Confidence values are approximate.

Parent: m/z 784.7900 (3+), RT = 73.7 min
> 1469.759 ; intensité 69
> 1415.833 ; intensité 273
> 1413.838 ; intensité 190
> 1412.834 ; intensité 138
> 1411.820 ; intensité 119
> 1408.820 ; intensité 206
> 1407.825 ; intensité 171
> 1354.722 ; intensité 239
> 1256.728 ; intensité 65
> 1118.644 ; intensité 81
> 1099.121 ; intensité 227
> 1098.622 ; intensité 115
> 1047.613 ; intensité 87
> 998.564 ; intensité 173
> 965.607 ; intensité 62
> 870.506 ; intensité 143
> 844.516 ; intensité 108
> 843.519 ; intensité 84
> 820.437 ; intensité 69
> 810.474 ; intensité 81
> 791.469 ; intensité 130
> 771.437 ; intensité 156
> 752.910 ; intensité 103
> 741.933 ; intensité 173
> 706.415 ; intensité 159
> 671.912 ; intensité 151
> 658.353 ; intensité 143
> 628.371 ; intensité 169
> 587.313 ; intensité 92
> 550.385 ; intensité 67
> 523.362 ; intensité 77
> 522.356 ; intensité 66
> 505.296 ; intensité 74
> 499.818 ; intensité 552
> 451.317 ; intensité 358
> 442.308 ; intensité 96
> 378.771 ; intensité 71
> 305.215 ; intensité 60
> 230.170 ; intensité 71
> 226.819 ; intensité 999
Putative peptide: [TMTpro]-RPILVN[Deamidated]GAEVGAVIASPVER
Match probability: 0.90
Modifications: a TMTpro tag on the N-terminus and deamidation on N6; Calculated mass: 2351.3497 Da; Mass error: -0.7 ppm; Backbone bonds with an ion: 9 of 19; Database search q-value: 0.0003
Peaks accounted for:
> 1469.759 ; intensité 69 y15
> 1415.833 ; intensité 273 unknown
> 1413.838 ; intensité 190 b11 2nd isotope
> 1412.834 ; intensité 138 b11 isotope
> 1411.820 ; intensité 119 b11
> 1408.820 ; intensité 206 unknown
> 1407.825 ; intensité 171 unknown
> 1354.722 ; intensité 239 y14
> 1256.728 ; intensité 65 unknown
> 1118.644 ; intensité 81 unknown
> 1099.121 ; intensité 227 unknown
> 1098.622 ; intensité 115 unknown
> 1047.613 ; intensité 87 unknown
> 998.564 ; intensité 173 y10
> 965.607 ; intensité 62 unknown
> 870.506 ; intensité 143 y8
> 844.516 ; intensité 108 unknown
> 843.519 ; intensité 84 unknown
> 820.437 ; intensité 69 unknown
> 810.474 ; intensité 81 unknown
> 791.469 ; intensité 130 b13(2+)
> 771.437 ; intensité 156 y7
> 752.910 ; intensité 103 unknown
> 741.933 ; intensité 173 b12(2+)
> 706.415 ; intensité 159 b11(2+)
> 671.912 ; intensité 151 unknown
> 658.353 ; intensité 143 y6
> 628.371 ; intensité 169 b9(2+)
> 587.313 ; intensité 92 y5
> 550.385 ; intensité 67 unknown
> 523.362 ; intensité 77 unknown
> 522.356 ; intensité 66 unknown
> 505.296 ; intensité 74 unknown
> 499.818 ; intensité 552 b6(2+)
> 451.317 ; intensité 358 unknown
> 442.308 ; intensité 96 b5(2+)
> 378.771 ; intensité 71 unknown
> 305.215 ; intensité 60 cleaved tag
> 230.170 ; intensité 71 unknown
> 226.819 ; intensité 999 unknown

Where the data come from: Proteins were proteolysed with trypsin. Instrument for these spectra: Orbitrap Fusion Lumos.